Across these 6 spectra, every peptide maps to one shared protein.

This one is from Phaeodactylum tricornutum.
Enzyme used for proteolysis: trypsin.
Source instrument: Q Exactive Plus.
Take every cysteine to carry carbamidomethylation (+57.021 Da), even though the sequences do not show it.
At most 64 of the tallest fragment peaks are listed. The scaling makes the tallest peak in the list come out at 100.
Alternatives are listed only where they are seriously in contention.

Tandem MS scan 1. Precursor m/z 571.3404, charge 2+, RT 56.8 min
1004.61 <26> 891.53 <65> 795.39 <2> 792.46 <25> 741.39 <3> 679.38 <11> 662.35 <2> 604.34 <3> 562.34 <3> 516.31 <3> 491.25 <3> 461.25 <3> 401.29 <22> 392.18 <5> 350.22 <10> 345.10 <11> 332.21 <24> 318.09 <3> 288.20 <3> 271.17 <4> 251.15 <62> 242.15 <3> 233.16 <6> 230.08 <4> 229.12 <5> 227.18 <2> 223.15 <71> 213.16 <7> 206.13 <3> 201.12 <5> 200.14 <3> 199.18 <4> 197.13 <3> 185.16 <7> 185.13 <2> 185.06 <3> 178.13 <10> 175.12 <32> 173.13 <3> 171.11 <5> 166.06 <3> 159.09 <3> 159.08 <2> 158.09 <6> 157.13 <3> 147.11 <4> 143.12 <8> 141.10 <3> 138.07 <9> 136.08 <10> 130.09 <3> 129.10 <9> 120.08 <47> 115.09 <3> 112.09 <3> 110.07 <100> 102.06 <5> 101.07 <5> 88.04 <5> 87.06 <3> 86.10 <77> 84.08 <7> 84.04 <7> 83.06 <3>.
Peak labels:
110.07 imm H
86.10 imm L/I
223.15 a2
891.53 y7
251.15 b2
175.12 y1
1004.61 y8
792.46 y6
332.21 b3-H2O
401.29 y3
679.38 y5
350.22 b3
136.08 imm Y
185.16 internal-LV-CO
213.16 internal-LV
158.09 y1-NH3
201.12 internal-DL-CO
392.18 internal-IYD
229.12 internal-DL
88.04 imm D
271.17 y2-NH3
199.18 internal-LL-CO
562.34 parent-H2O^2
741.39 b6
491.25 internal-VIYD
288.20 y2
112.09 imm R-NH3
516.31 y4
227.18 internal-LL
662.35 y5-NH3
Possible sequences:
  HLVIYDLLR (0.99)

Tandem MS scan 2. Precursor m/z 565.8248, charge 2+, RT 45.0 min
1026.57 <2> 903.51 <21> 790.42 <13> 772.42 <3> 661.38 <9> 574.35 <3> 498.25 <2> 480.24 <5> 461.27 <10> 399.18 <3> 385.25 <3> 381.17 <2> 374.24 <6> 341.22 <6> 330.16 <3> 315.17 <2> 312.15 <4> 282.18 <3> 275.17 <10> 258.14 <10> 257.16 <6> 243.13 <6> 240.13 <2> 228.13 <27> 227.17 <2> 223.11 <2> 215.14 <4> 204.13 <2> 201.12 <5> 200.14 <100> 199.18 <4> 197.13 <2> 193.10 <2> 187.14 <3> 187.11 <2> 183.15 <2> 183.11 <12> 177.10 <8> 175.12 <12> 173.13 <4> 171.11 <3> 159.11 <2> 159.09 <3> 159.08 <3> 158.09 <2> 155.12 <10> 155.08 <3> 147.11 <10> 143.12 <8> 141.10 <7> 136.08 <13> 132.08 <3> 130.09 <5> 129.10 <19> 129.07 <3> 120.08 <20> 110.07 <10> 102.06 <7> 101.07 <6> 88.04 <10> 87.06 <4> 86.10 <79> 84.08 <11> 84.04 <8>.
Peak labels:
200.14 a2
86.10 imm L/I
228.13 b2
903.51 y8
129.10 y1-H2O
790.42 y7
183.11 internal-SI-H2O
84.08 imm K-NH3
275.17 y2
258.14 y2-NH3
461.27 y4
147.11 y1
661.38 y6
84.04 imm E-H2O
102.06 imm E
101.07 imm Q
374.24 y3
341.22 b3
257.16 y2-H2O
243.13 internal-LE
201.12 internal-SI
130.09 y1-NH3
173.13 internal-SI-CO
87.06 a1
199.18 internal-IL-CO
215.14 internal-LE-CO
772.42 y7-H2O
330.16 internal-LES
574.35 y5
187.11 internal-SV
315.17 internal-SVQ
227.17 internal-IL
159.11 internal-SV-CO
Possible sequences:
  NILESISVQK (0.99)

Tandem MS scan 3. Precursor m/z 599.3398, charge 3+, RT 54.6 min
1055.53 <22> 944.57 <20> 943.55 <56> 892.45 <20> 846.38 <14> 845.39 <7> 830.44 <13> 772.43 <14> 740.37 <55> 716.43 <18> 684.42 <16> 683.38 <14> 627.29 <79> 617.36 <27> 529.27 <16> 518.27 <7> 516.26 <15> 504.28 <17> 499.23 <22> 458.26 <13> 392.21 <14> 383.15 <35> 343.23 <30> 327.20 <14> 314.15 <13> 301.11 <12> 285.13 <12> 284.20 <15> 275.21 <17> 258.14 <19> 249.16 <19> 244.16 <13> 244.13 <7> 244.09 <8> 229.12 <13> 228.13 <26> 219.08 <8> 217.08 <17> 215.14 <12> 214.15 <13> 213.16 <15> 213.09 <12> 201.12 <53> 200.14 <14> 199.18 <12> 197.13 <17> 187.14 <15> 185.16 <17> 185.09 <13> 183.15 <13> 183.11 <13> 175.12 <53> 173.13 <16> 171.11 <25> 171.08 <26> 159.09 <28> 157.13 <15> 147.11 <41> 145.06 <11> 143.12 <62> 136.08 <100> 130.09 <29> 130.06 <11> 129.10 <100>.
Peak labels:
129.10 y1-H2O
627.29 b5
943.55 y9
740.37 b6
147.11 y1
130.09 y1-NH3
617.36 y5
228.13 internal-IGG
499.23 b4
892.45 b8-H2O
716.43 y6
275.21 y2
504.28 y4
284.20 internal-LIG
327.20 internal-VLN
314.15 b5^2
285.13 b2
244.13 y4-NH3^2
Possible sequences:
  HFDVQLIGGLVLNDKK (0.99)

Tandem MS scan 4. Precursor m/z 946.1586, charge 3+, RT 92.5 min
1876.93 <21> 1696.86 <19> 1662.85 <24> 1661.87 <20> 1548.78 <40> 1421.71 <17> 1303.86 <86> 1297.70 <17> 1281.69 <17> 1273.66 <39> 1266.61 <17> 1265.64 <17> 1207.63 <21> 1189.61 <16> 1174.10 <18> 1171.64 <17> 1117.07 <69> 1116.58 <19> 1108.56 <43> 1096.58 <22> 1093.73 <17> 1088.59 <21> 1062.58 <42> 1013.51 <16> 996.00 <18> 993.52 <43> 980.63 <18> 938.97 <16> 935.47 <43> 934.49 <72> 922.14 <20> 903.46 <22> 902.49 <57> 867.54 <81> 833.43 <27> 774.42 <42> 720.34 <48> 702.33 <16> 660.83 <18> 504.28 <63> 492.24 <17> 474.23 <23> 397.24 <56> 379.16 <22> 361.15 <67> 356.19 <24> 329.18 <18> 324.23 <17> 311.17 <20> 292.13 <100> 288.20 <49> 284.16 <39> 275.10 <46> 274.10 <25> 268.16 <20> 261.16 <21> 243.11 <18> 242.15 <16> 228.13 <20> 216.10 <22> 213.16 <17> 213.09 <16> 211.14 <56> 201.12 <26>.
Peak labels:
292.13 b2
934.49 y8
361.15 b3-H2O
504.28 y4
288.20 y2
720.34 y6
275.10 b2-NH3
993.52 b17-H2O^2
1062.58 y9
1548.78 y13
833.43 y7
356.19 internal-INQ
474.23 b4-H2O
379.16 b3
1876.93 y16
311.17 internal-QSL-H2O
1661.87 y14
329.18 internal-QSL
1266.61 b22-NH3^2
492.24 b4
938.97 y16^2
Possible sequences:
  YQSLINQINTLEDELKTLTDSELR (0.99)

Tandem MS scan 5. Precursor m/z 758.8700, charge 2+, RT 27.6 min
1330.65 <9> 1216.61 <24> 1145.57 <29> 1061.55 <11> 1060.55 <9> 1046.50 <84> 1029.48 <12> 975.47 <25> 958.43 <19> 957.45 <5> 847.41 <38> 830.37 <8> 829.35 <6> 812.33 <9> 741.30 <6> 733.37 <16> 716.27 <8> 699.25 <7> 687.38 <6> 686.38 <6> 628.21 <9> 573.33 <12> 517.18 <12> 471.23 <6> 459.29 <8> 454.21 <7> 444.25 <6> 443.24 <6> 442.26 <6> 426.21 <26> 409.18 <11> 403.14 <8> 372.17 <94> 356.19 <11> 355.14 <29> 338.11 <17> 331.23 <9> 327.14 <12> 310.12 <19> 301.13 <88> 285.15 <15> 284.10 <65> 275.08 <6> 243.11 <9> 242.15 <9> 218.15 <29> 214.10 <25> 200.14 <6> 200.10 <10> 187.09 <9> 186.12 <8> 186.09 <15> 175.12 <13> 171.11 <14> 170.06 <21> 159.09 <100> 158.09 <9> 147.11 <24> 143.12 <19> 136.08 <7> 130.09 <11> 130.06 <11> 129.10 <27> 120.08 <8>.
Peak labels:
159.09 imm W
372.17 b3
301.13 b2
1046.50 y9
284.10 b2-NH3
847.41 y7
218.15 y2
355.14 b3-NH3
1145.57 y10
129.10 y1-H2O
975.47 y8
147.11 y1
1216.61 y11
958.43 y8-NH3
143.12 internal-AV-CO
733.37 y6
285.15 internal-NAV
186.09 internal-NA
171.11 internal-AV
517.18 internal-QNCN
1029.48 y9-NH3
573.33 y5
130.09 y1-NH3
356.19 internal-NQI
200.10 internal-AQ
331.23 y3
242.15 internal-QI
243.11 internal-QN
158.09 internal-NA-CO
1330.65 y12
403.14 internal-QNC
830.37 y7-NH3
459.29 y4
454.21 b4-NH3
442.26 y4-NH3
275.08 internal-NC
443.24 a4
200.14 y2-H2O
471.23 b4
Possible sequences:
  WNAVAQNCNQIAK (0.99)

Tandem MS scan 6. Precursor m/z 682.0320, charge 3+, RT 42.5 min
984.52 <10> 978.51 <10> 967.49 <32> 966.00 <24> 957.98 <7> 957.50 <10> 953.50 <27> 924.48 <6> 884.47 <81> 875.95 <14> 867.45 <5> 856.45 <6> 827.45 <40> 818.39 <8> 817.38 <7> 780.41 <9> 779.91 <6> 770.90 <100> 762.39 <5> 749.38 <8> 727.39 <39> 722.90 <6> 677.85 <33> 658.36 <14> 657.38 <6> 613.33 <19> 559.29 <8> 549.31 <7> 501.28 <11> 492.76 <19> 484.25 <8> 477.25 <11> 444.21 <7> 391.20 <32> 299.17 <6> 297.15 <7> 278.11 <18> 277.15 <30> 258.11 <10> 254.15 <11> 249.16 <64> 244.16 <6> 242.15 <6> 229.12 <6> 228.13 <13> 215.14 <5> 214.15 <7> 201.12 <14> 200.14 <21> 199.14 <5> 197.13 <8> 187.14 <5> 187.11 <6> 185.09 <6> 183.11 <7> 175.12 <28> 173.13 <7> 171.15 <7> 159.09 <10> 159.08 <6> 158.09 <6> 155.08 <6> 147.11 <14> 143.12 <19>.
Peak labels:
770.90 y13^2
884.47 y15^2
249.16 a2
827.45 y14^2
727.39 y12^2
677.85 y11^2
967.49 y8-NH3
391.20 b3
277.15 b2
175.12 y1
966.00 y16^2
200.14 internal-NL-CO
613.33 y10^2
492.76 y8^2
278.11 internal-YN
875.95 y15-NH3^2
201.12 internal-LS
228.13 internal-NL
501.28 y4
258.11 internal-EQ
984.52 y8
484.25 y4-NH3
549.31 y9^2
173.13 internal-LS-CO
444.21 internal-SVEQ
183.11 internal-LS-H2O
214.15 internal-QI-CO
657.38 y5
242.15 internal-QI
187.11 internal-SV
229.12 internal-VE
158.09 y1-NH3
762.39 y13-NH3^2
Possible sequences:
  IYNLSVEQIPTERPTQR (0.99)

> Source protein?
Protein translocase subunit SecA (secA, A0T0G5).

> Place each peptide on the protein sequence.
YQSLINQINTLEDELKTLTDSELR (15-38), HFDVQLIGGLVLNDKK (77-92), IYNLSVEQIPTERPTQR (379-395), WNAVAQNCNQIAK (410-422), NILESISVQK (718-727), HLVIYDLLR (874-882).

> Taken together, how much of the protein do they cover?
The covered part amounts to 89 of 886 residues (10%).